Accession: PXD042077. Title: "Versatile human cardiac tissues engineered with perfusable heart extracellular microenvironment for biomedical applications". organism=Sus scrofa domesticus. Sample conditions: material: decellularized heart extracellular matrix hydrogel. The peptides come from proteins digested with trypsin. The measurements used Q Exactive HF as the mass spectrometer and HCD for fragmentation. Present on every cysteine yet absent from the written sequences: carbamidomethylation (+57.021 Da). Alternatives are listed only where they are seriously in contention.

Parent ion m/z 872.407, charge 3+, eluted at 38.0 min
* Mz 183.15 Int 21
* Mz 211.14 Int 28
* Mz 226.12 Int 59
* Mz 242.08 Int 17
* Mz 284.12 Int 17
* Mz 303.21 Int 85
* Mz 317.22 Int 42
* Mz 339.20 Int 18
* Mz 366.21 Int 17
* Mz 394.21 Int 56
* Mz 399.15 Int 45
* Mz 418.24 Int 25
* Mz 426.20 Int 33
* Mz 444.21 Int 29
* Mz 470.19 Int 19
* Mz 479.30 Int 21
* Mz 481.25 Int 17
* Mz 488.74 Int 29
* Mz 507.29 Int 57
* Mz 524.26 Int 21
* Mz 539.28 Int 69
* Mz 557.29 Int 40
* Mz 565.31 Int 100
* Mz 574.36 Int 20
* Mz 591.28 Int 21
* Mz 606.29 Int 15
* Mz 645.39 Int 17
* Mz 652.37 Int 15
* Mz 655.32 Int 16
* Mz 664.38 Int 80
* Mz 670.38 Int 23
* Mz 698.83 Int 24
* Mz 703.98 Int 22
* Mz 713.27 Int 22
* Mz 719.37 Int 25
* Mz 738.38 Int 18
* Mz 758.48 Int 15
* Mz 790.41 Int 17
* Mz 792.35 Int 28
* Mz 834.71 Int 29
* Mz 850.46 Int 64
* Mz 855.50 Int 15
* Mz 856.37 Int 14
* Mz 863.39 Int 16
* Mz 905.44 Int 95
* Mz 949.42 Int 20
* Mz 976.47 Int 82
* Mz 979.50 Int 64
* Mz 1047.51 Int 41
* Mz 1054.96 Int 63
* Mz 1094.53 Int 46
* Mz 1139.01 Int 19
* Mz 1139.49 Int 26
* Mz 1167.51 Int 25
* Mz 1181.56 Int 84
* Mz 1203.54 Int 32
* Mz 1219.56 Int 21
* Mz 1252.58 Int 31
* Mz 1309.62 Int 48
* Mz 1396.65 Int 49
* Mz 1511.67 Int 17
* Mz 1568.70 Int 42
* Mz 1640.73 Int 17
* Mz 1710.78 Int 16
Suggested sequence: IPAGPAPDADAAGDSGASDEWVFDRK
Estimated confidence: moderate, 80%
Close rivals: PIAGPAPDADAAGDSGASDEWVFDRK [very weak, 20%]
Identified fragments (top candidate): [(183.15, "a2"), (211.14, "b2"), (226.12, "internal PAG"), (284.12, "internal APD"), (303.21, "y2"), (339.20, "b4"), (394.21, "internal PAGPA"), (399.15, "internal PDAD"), (418.24, "y3"), (470.19, "internal PDADA"), (479.30, "a6"), (481.25, "y7-18(2+)"), (507.29, "b6"), (565.31, "y4"), (591.28, "y9(2+)"), (655.32, "y11(2+)"), (664.38, "y5"), (698.83, "y12(2+)"), (719.37, "b8"), (790.41, "b9"), (834.71, "y25(3+)"), (850.46, "y6"), (905.44, "b10"), (976.47, "b11"), (979.50, "y7"), (1047.51, "b12"), (1054.96, "y20(2+)"), (1094.53, "y8"), (1139.01, "y22(2+)"), (1167.51, "y23(2+)"), (1181.56, "y9"), (1219.56, "b14"), (1309.62, "y11"), (1396.65, "y12"), (1511.67, "y13"), (1568.70, "y14"), (1710.78, "y16")]